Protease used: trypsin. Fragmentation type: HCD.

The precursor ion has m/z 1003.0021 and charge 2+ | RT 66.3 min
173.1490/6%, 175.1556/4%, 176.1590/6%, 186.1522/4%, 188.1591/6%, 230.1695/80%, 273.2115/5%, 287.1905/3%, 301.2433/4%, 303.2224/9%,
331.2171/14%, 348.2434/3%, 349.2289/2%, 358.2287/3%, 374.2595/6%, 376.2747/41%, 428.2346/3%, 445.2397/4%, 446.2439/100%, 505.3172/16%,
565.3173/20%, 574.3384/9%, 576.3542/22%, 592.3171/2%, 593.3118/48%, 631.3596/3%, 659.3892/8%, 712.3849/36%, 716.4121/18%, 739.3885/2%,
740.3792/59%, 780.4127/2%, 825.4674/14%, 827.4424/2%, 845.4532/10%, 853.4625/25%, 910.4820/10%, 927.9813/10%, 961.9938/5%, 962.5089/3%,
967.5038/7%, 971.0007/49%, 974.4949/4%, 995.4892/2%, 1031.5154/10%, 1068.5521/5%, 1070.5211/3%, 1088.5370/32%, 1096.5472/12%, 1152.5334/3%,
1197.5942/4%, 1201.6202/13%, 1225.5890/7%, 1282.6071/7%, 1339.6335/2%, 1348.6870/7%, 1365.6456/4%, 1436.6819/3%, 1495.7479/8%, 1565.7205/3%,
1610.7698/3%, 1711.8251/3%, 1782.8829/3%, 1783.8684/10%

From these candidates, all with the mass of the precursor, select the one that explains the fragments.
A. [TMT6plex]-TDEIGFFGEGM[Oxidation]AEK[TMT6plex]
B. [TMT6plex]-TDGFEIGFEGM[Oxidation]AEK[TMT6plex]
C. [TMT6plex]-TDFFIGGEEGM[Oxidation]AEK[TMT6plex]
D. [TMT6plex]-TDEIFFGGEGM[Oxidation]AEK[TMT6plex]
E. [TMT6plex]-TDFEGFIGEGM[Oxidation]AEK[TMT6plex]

C = [TMT6plex]-TDFFIGGEEGM[Oxidation]AEK[TMT6plex]. b and y ion matches: 9 for A, 9 for B, 15 for C, 9 for D and 10 for E.

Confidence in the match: 99%
Marked peaks:
* 446.2439 = b2+
* 230.1695 = cleaved tag
* 740.3792 = b4+
* 971.0007 = parent-CH4SO++
* 593.3118 = b3+
* 376.2747 = y1+
* 712.3849 = a4+
* 1088.5370 = y9-CH4SO+
* 853.4625 = b5+
* 576.3542 = y3+
* 565.3173 = a3+
* 716.4121 = y5-CH4SO+
* 505.3172 = y2+
* 331.2171 = b1+
* 825.4674 = a5+
* 1201.6202 = y10-CH4SO+
* 1096.5472 = b8+
* 910.4820 = b6+
* 845.4532 = y6-CH4SO+
* 1031.5154 = y8-CH4SO+
* 303.2224 = a1+
* 659.3892 = y4-CH4SO+
* 1348.6870 = y11-CH4SO+
* 1225.5890 = b9+
* 967.5038 = b7+
* 1282.6071 = b10+
* 1068.5521 = a8+
* 1365.6456 = b11-CH4SO+
* 1197.5942 = a9+
* 974.4949 = y7-CH4SO+
* 1565.7205 = b13-CH4SO+
* 428.2346 = b2-H2O+
* 1436.6819 = b12-CH4SO+
* 1152.5334 = y9+
* 780.4127 = y5+